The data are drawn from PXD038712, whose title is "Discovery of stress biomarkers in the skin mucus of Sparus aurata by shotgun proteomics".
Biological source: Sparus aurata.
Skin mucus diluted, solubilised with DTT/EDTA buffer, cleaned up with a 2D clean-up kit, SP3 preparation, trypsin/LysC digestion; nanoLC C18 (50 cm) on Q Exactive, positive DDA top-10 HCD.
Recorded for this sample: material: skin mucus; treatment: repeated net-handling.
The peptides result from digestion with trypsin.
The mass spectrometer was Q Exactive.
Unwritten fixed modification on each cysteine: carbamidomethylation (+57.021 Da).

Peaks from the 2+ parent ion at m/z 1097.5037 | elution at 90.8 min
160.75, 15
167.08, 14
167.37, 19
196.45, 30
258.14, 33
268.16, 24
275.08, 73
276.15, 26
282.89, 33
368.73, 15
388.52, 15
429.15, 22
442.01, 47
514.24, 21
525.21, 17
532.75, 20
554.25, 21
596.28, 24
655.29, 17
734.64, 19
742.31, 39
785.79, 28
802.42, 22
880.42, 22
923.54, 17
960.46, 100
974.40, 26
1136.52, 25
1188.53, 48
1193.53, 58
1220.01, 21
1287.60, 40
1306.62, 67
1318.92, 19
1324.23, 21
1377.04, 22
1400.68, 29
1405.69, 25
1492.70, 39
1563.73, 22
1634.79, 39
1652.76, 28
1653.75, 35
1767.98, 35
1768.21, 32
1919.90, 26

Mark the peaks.
mz,ion
276.15,y2 +EK
554.25,y4 +YD
655.29,y5 +T
742.31,y6 +S
1136.52,y10
1193.53,y11 +G
1306.62,y12 +L
1405.69,y13 +V
1492.70,y14 +S
1652.76,y15 +C
1919.90,y18 +PGI
960.46,y18(2+)
275.08,b2 +NC
429.15,b4 +PG
258.14,y2-H2O
525.21,b5-NH3
268.16,internal PGI

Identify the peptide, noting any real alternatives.
#1 NCPGICSVLGGSHISTYDEK (confident, 99%)

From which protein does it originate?
VWFD domain-containing protein (A0A671WTC0), residues 357 to 376 (not unique: other genes encoding it, 1).